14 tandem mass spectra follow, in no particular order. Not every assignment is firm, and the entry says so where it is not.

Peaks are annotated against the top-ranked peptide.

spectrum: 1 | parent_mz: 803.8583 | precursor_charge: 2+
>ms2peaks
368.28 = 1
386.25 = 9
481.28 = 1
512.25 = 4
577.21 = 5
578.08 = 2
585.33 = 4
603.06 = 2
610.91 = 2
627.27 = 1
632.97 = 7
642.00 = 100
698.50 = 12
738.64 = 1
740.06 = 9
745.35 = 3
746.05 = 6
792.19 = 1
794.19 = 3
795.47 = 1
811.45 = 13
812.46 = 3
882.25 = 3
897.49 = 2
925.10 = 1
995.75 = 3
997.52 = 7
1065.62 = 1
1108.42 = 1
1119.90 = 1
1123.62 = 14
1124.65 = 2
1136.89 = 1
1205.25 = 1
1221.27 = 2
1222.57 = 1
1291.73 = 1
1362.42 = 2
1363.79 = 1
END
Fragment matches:
  386.25 y4
  512.25 b4-98
  577.21 y11^2+
  632.97 y12-18^2+
  642.00 y12^2+
  698.50 y7
  794.19 b6
  811.45 b7-98
  812.46 b7-98 M+1
  882.25 b8-98
  997.52 y10
  1123.62 b10-98
  1124.65 b10-98 M+1
  1291.73 b12-98
Candidate: (ac)-S(ph)DERPSDALQPAAK
Match probability: 99%
Molecular formula: C63H104N19O28P
Monoisotopic mass: 1605.7036 Da
Error: -1.0 ppm
Matched intensity: 77%
Bonds covered: 6 of 13
Neutral mass: 1605.702 Da
Residues whose order the peaks leave open: S1-D2, P5-S6, A8-Q10, P11-K14

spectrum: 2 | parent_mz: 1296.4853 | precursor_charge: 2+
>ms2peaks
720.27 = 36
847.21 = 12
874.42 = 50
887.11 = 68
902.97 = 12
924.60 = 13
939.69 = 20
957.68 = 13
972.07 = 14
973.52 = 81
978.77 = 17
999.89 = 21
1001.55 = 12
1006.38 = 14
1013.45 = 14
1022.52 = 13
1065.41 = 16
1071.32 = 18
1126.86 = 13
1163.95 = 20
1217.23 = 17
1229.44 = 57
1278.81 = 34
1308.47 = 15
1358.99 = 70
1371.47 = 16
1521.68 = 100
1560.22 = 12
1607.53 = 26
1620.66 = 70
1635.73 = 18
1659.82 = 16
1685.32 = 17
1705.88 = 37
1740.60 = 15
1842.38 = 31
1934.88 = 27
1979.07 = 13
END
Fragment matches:
  874.42 b9-98
  887.11 y7
  973.52 b10-98
  1071.32 b10
  1229.44 y10
  1521.68 y12
  1620.66 y13
  1705.88 b15
  1934.88 b17
Candidate: GLS(ph)AGLDDYVYEDNLDNDDDFM(ox)
Match probability: 90%
Molecular formula: C106H151N24O48PS
Monoisotopic mass: 2590.9571 Da
Error: -0.4 ppm
Matched intensity: 48%
Bonds covered: 5 of 21
Neutral mass: 2590.956 Da
Residues whose order the peaks leave open: G1-Y9, Y11-E12, D13-L15, D16-N17, D18-M22

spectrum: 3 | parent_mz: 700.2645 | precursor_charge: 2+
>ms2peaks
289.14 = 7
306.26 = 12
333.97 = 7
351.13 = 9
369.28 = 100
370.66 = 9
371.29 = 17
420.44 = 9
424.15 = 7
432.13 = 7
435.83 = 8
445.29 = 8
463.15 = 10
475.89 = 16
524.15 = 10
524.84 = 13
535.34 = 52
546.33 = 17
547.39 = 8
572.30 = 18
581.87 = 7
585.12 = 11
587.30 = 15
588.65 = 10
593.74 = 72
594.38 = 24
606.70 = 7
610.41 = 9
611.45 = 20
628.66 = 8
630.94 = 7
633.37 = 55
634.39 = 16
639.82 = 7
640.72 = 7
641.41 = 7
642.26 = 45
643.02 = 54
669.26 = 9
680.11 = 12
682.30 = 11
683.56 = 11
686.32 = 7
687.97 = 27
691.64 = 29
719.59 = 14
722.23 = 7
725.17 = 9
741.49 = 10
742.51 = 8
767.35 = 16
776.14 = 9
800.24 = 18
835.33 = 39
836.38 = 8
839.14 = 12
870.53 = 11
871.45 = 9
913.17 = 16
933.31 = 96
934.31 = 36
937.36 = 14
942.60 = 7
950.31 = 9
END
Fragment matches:
  306.26 a2
  369.28 y3
  445.29 b3-18
  463.15 b3
  535.34 y5-98
  572.30 a4
  633.37 y5
  634.39 y5 M+1
  669.26 b5-98
  767.35 b5
  800.24 y6
  933.31 b7-98
  934.31 b7-98 M+1
  937.36 y7
Candidate: WFEHS(ph)PS(ph)PPR
Match probability: 99%
Molecular formula: C58H80N16O21P2
Monoisotopic mass: 1398.5159 Da
Error: -1.1 ppm
Matched intensity: 39%
Bonds covered: 4 of 9
Neutral mass: 1398.514 Da
Residues whose order the peaks leave open: W1-E3, P6-S7, P8-R10

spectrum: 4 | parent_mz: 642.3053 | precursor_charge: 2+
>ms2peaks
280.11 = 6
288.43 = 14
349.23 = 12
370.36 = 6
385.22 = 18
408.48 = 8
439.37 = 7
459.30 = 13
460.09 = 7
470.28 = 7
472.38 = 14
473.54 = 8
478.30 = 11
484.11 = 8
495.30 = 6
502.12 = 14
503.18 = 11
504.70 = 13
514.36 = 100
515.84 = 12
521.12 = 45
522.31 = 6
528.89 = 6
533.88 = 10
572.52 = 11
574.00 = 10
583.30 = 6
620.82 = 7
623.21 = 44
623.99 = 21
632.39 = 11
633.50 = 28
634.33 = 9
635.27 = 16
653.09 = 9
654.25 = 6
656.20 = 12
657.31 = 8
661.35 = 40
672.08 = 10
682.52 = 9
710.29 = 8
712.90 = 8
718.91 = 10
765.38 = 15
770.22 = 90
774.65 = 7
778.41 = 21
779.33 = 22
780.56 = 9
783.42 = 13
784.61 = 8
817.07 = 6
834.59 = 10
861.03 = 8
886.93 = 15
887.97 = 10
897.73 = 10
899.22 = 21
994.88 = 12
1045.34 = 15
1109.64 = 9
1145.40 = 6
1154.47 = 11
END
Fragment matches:
  288.43 y2
  385.22 y3
  514.36 y4
  528.89 y10-98^2+
  623.21 b6
  633.50 precursor-18^2+
  661.35 y5
  770.22 b7
  774.65 y6
  899.22 b8
  1109.64 b10
  1154.47 y10
Candidate: (ac)-SS(ph)AAALFEPLR
Match probability: 75%
Also possible: (ac)-S(ph)SAAALFEPLR (prob. 25%)
The site of the modification is ambiguous.
Neutral mass: 1282.596 Da

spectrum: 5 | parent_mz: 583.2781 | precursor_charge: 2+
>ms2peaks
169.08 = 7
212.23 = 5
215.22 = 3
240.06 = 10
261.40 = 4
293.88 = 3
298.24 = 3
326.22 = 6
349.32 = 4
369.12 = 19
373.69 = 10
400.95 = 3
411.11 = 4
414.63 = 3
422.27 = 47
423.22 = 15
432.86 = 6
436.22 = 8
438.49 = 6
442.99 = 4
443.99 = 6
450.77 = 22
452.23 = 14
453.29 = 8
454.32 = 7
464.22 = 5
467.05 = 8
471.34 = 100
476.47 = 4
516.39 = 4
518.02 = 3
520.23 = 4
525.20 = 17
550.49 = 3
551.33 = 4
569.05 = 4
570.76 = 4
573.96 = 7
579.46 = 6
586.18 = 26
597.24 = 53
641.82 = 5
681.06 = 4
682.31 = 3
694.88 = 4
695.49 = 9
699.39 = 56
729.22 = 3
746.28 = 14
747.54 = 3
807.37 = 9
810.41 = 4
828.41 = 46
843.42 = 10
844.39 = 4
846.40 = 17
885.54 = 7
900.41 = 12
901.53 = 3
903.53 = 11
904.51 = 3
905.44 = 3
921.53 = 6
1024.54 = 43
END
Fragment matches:
  240.06 b3-98
  369.12 b4-98
  467.05 b4
  471.34 y4
  586.18 y5
  597.24 b6-98
  695.49 b6
  699.39 y6
  807.37 b8-98
  810.41 y7-18
  828.41 y7
  921.53 b9-98
Candidate: AS(ph)VELDPLNK
Match probability: 99%
Molecular formula: C47H81N12O20P
Monoisotopic mass: 1164.5428 Da
Error: -1.0 ppm
Matched intensity: 46%
Bonds covered: 4 of 9
Neutral mass: 1164.542 Da
Residues whose order the peaks leave open: A1-V3, P7-K10

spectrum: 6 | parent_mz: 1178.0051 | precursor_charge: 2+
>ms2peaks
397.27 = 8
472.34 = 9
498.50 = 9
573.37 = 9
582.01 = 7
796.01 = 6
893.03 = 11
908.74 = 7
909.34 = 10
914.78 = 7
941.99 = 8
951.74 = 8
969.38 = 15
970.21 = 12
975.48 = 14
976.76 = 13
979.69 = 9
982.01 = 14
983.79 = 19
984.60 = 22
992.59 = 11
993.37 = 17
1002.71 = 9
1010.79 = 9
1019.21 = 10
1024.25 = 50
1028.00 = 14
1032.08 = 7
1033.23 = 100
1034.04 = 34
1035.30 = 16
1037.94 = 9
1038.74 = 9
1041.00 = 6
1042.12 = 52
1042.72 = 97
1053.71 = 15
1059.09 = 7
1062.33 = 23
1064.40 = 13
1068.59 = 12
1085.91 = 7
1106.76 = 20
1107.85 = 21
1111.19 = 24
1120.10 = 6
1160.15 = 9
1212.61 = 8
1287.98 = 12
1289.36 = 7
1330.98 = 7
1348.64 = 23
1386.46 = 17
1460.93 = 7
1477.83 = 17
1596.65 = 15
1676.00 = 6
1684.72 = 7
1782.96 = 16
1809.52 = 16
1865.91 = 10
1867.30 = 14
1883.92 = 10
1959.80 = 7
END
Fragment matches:
  472.34 y5
  573.37 y6
  582.01 b5
  909.34 b8-98
  941.99 b17-98^2+
  969.38 y10
  970.21 y10 M+1
  992.59 b18-98^2+
  1042.12 b19-98^2+
  1042.72 y18^2+
  1085.91 y19^2+
  1106.76 y11
  1348.64 y13
  1386.46 b11
  1477.83 y14
  1596.65 b13
  1676.00 y16-98
  1684.72 b15-98
  1883.92 b16
Candidate: LAST(ph)ES(ph)EEELHPLADTPTVVG
Match probability: 50%
Also possible: LAS(ph)TES(ph)EEELHPLADTPTVVG (prob. 35%); LAS(ph)T(ph)ESEEELHPLADTPTVVG (prob. 15%)
The site of the modification is ambiguous.
Neutral mass: 2353.996 Da

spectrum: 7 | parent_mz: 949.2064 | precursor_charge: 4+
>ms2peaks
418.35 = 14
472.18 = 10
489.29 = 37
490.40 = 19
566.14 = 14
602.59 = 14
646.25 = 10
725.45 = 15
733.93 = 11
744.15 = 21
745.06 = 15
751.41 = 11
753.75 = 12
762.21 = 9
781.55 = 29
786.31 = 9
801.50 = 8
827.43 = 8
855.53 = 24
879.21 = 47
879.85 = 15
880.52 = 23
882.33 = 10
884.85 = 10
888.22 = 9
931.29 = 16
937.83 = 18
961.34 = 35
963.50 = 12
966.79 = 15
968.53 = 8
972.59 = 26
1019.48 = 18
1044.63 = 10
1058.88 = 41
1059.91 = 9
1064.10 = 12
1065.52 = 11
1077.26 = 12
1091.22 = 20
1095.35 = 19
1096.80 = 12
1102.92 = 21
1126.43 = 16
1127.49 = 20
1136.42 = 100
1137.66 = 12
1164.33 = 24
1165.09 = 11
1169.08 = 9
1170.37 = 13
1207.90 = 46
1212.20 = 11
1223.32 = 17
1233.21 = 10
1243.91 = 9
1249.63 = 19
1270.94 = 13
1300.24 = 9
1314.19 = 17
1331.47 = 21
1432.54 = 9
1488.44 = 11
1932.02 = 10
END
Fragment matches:
  418.35 y3
  472.18 y4-17
  489.29 y4
  566.14 b5
  751.41 b7
  781.55 b9-98
  801.50 y7
  879.21 b9
  963.50 b21^2+
  1091.22 b24^2+
  1136.42 y23^2+
  1170.37 b26^2+
  1207.90 y25^2+
  1243.91 y26^2+
  1488.44 b33-18^2+
Candidate: VS(ph)VEAANGASPSASASGPSAM(ox)LAASAAATVAQLQAIAENR
Match probability: 75%
Also possible: VSVEAANGAS(ph)PSASASGPSAM(ox)LAASAAATVAQLQAIAENR (prob. 10%)
The site of the modification is ambiguous.
Neutral mass: 3792.796 Da

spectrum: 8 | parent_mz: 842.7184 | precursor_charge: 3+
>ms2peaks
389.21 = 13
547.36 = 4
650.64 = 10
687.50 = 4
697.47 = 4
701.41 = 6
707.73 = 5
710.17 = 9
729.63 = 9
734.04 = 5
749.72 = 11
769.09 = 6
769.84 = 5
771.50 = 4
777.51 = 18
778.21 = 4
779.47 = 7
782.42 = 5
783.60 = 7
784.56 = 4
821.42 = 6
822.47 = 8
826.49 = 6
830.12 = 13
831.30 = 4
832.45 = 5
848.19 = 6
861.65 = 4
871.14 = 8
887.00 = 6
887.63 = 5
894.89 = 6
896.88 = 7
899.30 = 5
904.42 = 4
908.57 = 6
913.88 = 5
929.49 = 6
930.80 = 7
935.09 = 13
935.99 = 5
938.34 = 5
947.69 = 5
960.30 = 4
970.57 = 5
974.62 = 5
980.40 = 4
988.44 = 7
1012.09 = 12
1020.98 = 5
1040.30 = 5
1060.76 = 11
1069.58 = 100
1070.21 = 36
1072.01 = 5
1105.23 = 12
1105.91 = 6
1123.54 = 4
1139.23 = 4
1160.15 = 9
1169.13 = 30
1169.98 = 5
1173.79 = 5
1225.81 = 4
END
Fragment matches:
  389.21 b3
  701.41 b7
  769.09 b16-98^2+
  821.42 y8
  1012.09 y21-18^2+
  1060.76 y22-18^2+
  1069.58 y22^2+
  1105.23 y23^2+
  1160.15 y24-18^2+
  1169.13 y24^2+
Candidate: (ac)-M(ox)QAPGASEASGVS(ph)PLLASISSNDAK
Match probability: 85%
Molecular formula: C101H169N28O43PS
Monoisotopic mass: 2525.1357 Da
Error: -0.9 ppm
Matched intensity: 36%
Bonds covered: 5 of 24
Neutral mass: 2525.133 Da
Residues whose order the peaks leave open: P4-S7, E8-A17, S18-K25

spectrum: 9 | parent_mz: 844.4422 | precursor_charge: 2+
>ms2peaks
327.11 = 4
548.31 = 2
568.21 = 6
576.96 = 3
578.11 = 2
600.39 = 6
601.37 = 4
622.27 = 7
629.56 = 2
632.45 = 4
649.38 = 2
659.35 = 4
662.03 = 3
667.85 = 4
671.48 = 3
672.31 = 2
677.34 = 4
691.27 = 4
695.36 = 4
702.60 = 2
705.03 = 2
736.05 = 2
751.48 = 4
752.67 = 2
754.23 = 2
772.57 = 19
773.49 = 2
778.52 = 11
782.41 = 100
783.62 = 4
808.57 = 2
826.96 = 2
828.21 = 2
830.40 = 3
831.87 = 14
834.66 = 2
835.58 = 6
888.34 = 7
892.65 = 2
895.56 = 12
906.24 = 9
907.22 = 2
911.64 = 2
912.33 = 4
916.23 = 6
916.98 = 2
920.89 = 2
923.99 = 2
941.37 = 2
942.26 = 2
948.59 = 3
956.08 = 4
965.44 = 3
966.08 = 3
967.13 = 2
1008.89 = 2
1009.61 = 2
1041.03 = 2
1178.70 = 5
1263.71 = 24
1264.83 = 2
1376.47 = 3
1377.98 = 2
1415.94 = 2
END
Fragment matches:
  327.11 b4-98
  632.45 y12^2+
  667.85 y13^2+
  695.36 b8-98
  702.60 y14-98^2+
  751.48 y14^2+
  782.41 y7
  808.57 b9-98
  835.58 precursor-18^2+
  888.34 b9-18
  895.56 y8
  906.24 b9
  907.22 b9 M+1
  1263.71 y12
  1264.83 y12 M+1
Candidate: SVS(ph)APASLLPPAQTLR
Match probability: 70%
Also possible: S(ph)VSAPASLLPPAQTLR (prob. 25%)
The site of the modification is ambiguous.
Neutral mass: 1686.870 Da

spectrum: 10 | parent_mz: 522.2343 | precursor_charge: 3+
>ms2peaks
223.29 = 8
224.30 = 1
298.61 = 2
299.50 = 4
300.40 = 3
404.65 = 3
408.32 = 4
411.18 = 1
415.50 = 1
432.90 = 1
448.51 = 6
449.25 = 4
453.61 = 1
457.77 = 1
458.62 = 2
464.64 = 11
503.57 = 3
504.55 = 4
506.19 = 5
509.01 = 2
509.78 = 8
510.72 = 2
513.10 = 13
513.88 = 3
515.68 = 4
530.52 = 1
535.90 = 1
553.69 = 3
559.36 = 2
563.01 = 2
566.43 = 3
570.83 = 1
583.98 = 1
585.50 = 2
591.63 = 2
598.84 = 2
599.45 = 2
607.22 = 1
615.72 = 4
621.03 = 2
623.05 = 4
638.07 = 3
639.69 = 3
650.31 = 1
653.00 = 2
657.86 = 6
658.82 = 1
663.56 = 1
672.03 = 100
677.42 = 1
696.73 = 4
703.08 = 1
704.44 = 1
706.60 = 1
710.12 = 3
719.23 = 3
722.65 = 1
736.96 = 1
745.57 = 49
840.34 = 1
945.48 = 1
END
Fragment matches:
  223.29 y2
  449.25 y4
  464.64 b13-98^3+
  509.78 b10-98^2+
  566.43 b11-98^2+
  623.05 b12-98^2+
  672.03 b12^2+
  696.73 b13-98^2+
  745.57 b13^2+
Candidate: GANPDHNRS(ph)SIIFG
Match probability: 50%
Also possible: GANPDHNRSS(ph)IIFG (prob. 50%)
The site of the modification is ambiguous.
Neutral mass: 1563.681 Da

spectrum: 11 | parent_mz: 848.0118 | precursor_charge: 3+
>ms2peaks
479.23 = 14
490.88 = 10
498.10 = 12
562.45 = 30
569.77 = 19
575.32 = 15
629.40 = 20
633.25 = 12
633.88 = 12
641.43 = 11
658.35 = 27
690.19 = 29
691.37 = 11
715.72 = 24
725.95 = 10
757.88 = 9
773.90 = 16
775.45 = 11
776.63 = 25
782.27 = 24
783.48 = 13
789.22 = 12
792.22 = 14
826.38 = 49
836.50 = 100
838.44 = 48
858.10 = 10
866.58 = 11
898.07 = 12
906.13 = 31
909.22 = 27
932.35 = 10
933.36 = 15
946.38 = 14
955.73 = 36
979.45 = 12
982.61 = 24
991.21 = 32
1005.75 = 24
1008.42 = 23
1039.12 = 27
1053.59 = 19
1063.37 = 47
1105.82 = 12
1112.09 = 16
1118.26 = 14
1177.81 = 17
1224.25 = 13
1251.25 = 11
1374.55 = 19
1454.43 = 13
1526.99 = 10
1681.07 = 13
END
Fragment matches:
  633.25 y6
  690.19 y7
  782.27 y18^2+
  792.22 b19-98^2+
  898.07 y21^2+
  906.13 b22-98^2+
  932.35 y10-17
  933.36 y22^2+
  946.38 b22-18^2+
  955.73 b22^2+
  991.21 b23^2+
  1063.37 y12
Candidate: FS(ph)TGGM(ox)ASGSGGPTTSGGSATGAPNM(ox)GK
Match probability: 50%
Also possible: FST(ph)GGM(ox)ASGSGGPTTSGGSATGAPNM(ox)GK (prob. 30%)
The site of the modification is ambiguous.
Neutral mass: 2541.014 Da

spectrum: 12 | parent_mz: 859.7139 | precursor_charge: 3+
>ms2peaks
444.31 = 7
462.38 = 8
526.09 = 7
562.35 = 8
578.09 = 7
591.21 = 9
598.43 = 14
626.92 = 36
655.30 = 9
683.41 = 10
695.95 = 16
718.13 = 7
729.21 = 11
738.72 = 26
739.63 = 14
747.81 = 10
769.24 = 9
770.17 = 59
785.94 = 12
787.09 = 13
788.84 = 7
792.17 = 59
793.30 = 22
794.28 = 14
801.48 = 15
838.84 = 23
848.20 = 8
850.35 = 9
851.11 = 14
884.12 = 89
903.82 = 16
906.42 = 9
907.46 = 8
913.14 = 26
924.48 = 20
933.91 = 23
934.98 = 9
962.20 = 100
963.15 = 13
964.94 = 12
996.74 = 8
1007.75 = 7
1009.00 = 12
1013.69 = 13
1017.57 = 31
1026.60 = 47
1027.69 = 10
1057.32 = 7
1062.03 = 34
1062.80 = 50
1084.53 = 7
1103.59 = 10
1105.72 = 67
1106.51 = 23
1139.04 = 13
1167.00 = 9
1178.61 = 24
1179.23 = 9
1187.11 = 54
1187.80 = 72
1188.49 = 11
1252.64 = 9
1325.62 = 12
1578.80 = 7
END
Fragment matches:
  444.31 y4
  526.09 b5
  578.09 y12-98^2+
  598.43 y11^2+
  626.92 y12^2+
  655.30 b6
  683.41 y13^2+
  747.81 y14^2+
  884.12 y16^2+
  906.42 b9-18
  913.14 y18-98^2+
  924.48 b9
  933.91 y17^2+
  962.20 y18^2+
  996.74 b18^2+
  1017.57 y19-18^2+
  1026.60 y19^2+
  1062.03 y20^2+
  1084.53 b10
  1105.72 y21^2+
  1187.11 y22^2+
  1252.64 y12
  1325.62 b12
Candidate: GM(ox)YSAEGVLC(cam)QLGGM(ox)TS(ph)HAAVVAR
Match probability: 65%
Also possible: GM(ox)YSAEGVLC(cam)QLGGM(ox)T(ph)SHAAVVAR (prob. 30%)
The site of the modification is ambiguous.
Neutral mass: 2576.120 Da

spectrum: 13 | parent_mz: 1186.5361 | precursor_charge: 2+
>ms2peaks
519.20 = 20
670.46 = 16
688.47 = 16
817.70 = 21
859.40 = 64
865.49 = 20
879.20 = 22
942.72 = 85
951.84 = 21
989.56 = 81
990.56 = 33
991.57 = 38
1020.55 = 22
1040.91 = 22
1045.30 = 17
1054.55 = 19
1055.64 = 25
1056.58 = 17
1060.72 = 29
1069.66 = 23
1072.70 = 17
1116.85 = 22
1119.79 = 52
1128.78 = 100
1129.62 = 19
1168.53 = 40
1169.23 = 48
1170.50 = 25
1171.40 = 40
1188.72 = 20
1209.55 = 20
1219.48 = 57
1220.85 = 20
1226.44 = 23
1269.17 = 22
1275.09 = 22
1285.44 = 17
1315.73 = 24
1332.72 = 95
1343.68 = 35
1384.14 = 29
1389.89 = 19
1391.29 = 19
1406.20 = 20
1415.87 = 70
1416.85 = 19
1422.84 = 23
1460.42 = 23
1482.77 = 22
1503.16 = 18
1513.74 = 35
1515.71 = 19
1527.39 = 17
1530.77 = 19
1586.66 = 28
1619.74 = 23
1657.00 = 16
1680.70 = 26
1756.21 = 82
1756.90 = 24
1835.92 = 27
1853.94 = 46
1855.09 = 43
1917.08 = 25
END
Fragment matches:
  519.20 b4
  670.46 y6-18
  688.47 y6
  859.40 b7
  879.20 y15^2+
  942.72 y17-98^2+
  989.56 y9
  990.56 y9 M+1
  991.57 y17^2+
  1055.64 b9-98
  1056.58 b9-98 M+1
  1170.50 b10-98
  1219.48 y11
  1315.73 y12-17
  1332.72 y12
  1415.87 y13-98
  1416.85 y13-98 M+1
  1513.74 y13
  1530.77 y14-98
  1586.66 b14-98
  1756.90 y15
  1835.92 y16-18
  1853.94 y16
  1855.09 y16 M+1
Candidate: FQDKPQDT(ph)IDDTAELTDALR
Match probability: 85%
Also possible: FQDKPQDTIDDT(ph)AELTDALR (prob. 15%)
The site of the modification is ambiguous.
Molecular formula: C97H155N26O41P
Monoisotopic mass: 2371.0581 Da
Error: -0.2 ppm
Matched intensity: 46%
Bonds covered: 8 of 19
Neutral mass: 2371.058 Da
Residues whose order the peaks leave open: F1-D3, Q6-D7, T12-E14, L15-R20

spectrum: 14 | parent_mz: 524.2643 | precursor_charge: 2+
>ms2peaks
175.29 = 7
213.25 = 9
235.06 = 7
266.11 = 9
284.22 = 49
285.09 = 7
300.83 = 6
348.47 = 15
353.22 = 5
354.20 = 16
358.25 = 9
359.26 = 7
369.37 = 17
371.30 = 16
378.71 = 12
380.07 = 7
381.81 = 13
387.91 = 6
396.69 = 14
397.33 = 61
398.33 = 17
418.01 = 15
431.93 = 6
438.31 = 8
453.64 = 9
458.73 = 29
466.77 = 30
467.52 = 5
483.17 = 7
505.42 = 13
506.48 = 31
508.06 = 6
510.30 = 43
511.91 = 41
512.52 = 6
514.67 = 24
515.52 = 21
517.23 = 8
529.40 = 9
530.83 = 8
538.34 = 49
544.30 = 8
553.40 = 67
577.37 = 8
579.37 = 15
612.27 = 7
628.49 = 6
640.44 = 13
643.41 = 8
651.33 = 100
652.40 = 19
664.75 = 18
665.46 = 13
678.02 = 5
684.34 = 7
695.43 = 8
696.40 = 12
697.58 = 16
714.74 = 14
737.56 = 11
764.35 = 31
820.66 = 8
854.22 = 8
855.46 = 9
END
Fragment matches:
  175.29 y1
  213.25 b2
  266.11 b3-18
  284.22 b3
  353.22 y3-18
  371.30 y3
  397.33 b4
  398.33 b4 M+1
  466.77 y8^2+
  510.30 b5
  538.34 y4
  553.40 y5-98
  579.37 b6-98
  651.33 y5
  652.40 y5 M+1
  737.56 y7-98
  764.35 y6
  855.46 b8-18
Candidate: DPALLS(ph)PVR
Match probability: 99%
Molecular formula: C43H75N12O16P
Monoisotopic mass: 1046.5162 Da
Error: -2.0 ppm
Matched intensity: 50%
Bonds covered: 7 of 8
Neutral mass: 1046.514 Da
Residues whose order the peaks leave open: P7-V8

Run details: The study asks which phosphorylation events depend on the kinase TAR1 in Chlamydomonas reinhardtii under photoautotrophic nitrogen-deficient conditions with air containing 5% CO2. Wild type, the tar1-1 mutant and a third line (C1, probably a complemented line) were sampled at 0, 0.5 and 6 h, with four replicates each, for phosphoproteomics. Phosphopeptide-enriched digests of Chlamydomonas cells analysed by LC-MS/MS on an LTQ Orbitrap. enzyme=trypsin. The mass spectrometer used for acquisition was LTQ Orbitrap. Expect fragment mass errors of up to 0.5 m/z.